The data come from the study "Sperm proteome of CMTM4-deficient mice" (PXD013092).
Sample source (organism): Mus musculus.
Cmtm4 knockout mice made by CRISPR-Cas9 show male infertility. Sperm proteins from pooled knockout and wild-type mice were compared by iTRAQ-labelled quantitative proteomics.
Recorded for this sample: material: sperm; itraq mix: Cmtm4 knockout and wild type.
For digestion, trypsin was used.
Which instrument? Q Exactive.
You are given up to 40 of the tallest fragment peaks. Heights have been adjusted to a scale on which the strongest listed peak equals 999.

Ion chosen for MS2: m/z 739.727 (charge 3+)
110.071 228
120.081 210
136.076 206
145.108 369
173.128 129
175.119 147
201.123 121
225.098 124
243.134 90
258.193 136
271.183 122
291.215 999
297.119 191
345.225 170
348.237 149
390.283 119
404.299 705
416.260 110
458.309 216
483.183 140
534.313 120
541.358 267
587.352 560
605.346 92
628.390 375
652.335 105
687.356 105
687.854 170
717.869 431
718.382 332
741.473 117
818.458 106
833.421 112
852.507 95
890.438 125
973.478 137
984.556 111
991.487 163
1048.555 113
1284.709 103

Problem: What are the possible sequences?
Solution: [+144.1021]-ISIEMN[+0.9840]GTLEDQLSHLK[+144.1021]
Probability correct: 0.99

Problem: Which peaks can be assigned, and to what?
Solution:
291.215	y(1)
404.299	y(2)
587.352	b(4)
628.390	y(4)
145.108	intact tag
541.358	y(3)
110.071	imm. H
458.309	b(3)
345.225	b(2)
991.487	b(8)
973.478	b(8)-H2O
258.193	b(1)
173.128	SI-CO internal
890.438	b(7)
225.098	SH internal
271.183	y(3)²⁺
201.123	SI internal
741.473	y(5)
833.421	b(6)
984.556	y(7)
852.507	y(6)-NH3
243.134	IE internal

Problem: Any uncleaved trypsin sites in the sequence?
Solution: None were missed.